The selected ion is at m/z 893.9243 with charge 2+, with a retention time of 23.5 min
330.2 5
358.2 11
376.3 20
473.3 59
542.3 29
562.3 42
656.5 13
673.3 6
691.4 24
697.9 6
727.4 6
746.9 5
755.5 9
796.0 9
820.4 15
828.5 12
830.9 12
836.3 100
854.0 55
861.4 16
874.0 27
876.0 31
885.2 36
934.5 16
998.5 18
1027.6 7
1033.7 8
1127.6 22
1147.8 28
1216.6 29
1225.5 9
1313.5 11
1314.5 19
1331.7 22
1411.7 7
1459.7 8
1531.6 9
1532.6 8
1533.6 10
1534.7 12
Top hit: [TMT6plex]-QDS[Phospho]NVNEEWK[TMT6plex] (0.99)
Mods: a TMT 6/10/11-plex tag on the N-terminus, phosphorylation on S3 and a TMT 6/10/11-plex tag on K10; Formula: C68[13C]8H118N17[15N]2O28P; Mass error: +0.0 ppm; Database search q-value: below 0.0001; From protein: Phosphoinositide 3-kinase regulatory subunit 4 (PIK3R4, Q99570); Location: 851-860; Species: Homo sapiens; Precursor neutral mass: 1785.834 Da
Fragment ions: 330.2: a1, 358.2: b1, 376.3: y1, 473.3: b2, 542.3: b3-H3PO4, 562.3: y2, 656.5: b4-H3PO4, 673.3: y3-H2O, 691.4: y3, 755.5: b5-H3PO4, 820.4: y4, 836.3: b5-NH3, 885.2: p-H2O^2, 934.5: y5, 998.5: b7-H3PO4, 1033.7: y6, 1127.6: b8-H3PO4, 1216.6: y8-H3PO4, 1225.5: b8, 1313.5: b9-H3PO4, 1314.5: y8, 1331.7: y9-H3PO4

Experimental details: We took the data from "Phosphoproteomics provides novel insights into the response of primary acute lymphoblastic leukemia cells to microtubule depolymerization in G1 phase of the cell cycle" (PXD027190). The sample was obtained from Homo sapiens. Sample details: strain: ALL-5 primary acute lymphoblastic leukemia cells; material: cells (G1 phase, elutriated); health: acute lymphoblastic leukemia; medium: Iscove's Modified Dulbecco's Medium with supplements; extract: phosphopeptide enriched (TiO2 and Fe-NTA). Protease for the digest: trypsin. Acquired on Orbitrap Fusion Lumos. Low-resolution MS/MS; allow 0.5 m/z on fragment masses.